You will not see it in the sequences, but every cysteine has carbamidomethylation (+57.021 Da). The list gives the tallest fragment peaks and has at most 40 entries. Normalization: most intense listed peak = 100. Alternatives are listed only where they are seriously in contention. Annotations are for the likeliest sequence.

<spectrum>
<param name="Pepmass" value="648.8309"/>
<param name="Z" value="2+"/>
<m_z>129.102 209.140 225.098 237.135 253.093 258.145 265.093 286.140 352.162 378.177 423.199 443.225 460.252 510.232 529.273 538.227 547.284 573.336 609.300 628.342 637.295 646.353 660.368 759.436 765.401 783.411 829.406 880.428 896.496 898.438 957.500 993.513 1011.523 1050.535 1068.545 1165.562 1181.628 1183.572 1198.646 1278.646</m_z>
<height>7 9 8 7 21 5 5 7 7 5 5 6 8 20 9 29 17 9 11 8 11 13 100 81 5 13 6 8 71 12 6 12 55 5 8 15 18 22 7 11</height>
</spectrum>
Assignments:
460.252: y4
573.336: y5 +I
660.368: y6 +S
759.436: y7 +V
896.496: y8 +H
1011.523: y9 +D
1181.628: y11 +GI
286.140: b3 +DGI
538.227: b5 +DH
637.295: b6 +V
993.513: b9 +SIR
1050.535: b10 +G
1165.562: b11 +D
443.225: y4-NH3
258.145: a3
510.232: a5
609.300: a6
209.140: int(HV-CO)
225.098: int(DH-CO)
237.135: int(HV)
253.093: int(DH)
352.162: int(DHV)
423.199: int(GIDH)
Peptide candidates: {"DGIDHVSIRGDL": "confident"}
Elemental formula: C54H89N17O20
Theoretical neutral mass: 1295.6470 Da
Precursor error: +0.2 ppm
Explained intensity: 77%
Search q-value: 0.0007
Species: Caenorhabditis elegans
Neutral mass: 1295.647 Da

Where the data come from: This one is from Caenorhabditis elegans. Experimental condition: strain: syp-4::ha(ie29); gfp::cosa-1(meIs8); genotype: HA-tagged SYP-4, GFP-tagged COSA-1; material: meiotic nuclei from germline; time: young adult (48 hours after L1); medium: peptone-enriched nematode growth medium with E. coli OP50; treatment: bait: anti-HA antibody (SYP-4::HA); extract: anti-HA immunoprecipitation, in-gel digestion. The enzyme used for digestion was chymotrypsin.